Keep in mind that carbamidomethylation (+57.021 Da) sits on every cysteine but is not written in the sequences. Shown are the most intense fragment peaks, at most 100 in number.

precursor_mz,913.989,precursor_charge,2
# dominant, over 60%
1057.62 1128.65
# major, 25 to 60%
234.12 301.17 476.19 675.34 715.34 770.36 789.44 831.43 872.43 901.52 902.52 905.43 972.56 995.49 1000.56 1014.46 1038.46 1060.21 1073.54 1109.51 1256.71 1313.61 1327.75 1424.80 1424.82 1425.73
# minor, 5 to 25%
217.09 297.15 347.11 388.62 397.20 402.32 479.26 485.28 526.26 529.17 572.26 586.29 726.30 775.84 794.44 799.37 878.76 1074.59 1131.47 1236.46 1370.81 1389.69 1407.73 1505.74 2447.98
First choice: SVDTPAQAGVSIDALLAAK, probability 0.90
Mods: none; Formula: C79H135N21O28; Calculated monoisotopic mass: 1825.9785 Da; Explained intensity: 31%; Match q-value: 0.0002; Precursor neutral mass: 1825.963 Da; Order not shown by the fragments: S1-T4, G9-V10, S11-L15, L16-K19
Explained peaks:
y11	1057.62
y12	1128.65
y15	1424.82
y13	1256.71
b8	770.36
b15	1425.73
b11-H2O	995.49
y9	901.52
y14	1327.75
b15-H2O	1407.73
internal PAQ	297.15

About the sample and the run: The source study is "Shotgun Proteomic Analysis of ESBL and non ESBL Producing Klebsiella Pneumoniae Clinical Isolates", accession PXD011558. Origin (species): Klebsiella pneumoniae subsp. pneumoniae KP5-1. Proteins were cut into peptides with trypsin. Spectra were acquired on TripleTOF 5600.